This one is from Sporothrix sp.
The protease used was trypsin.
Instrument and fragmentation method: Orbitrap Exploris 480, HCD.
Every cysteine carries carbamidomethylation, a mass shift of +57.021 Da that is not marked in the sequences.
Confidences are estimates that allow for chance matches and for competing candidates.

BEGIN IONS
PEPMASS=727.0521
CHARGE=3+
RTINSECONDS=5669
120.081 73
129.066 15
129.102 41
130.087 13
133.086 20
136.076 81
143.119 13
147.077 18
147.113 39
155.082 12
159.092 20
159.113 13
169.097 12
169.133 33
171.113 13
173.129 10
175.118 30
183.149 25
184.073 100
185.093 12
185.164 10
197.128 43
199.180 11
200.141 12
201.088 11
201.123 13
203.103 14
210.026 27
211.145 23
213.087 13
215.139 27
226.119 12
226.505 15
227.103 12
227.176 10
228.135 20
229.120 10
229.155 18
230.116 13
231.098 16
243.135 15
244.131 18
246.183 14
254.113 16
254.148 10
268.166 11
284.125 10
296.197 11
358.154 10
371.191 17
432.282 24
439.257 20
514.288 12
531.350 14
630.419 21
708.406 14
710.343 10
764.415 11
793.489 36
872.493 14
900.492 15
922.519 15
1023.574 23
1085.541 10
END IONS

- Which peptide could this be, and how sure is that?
  1) SSPVIELTEAETEYVVSVVK: very strong

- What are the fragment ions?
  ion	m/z
y1+	147.113
y2+	246.183
y3++	173.129
y4+	432.282
y5+	531.350
y6+	630.419
y7+	793.489
y8+	922.519
y9+	1023.574
b4+	371.191
y1-H2O+	129.102
y1-NH3+	130.087
y2-NH3+	229.155
b3-H2O+	254.113
b7-H2O+	708.406
a2+	147.077
a3+	244.131
int(PVIE)	439.257
immonium Y	136.076

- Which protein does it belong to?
  Coatomer subunit gamma (SEC21, A0ABP0BJP8, Sporothrix eucalyptigena), residues 671 to 690.

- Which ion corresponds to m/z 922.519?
  Ion: y8+. m/z: 922.519. Corresponds to the last 8 residues (EYVVSVVK), charge 1+.

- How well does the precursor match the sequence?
  The computed m/z is 727.0509; the error is therefore +1.7 ppm.

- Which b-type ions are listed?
  b4.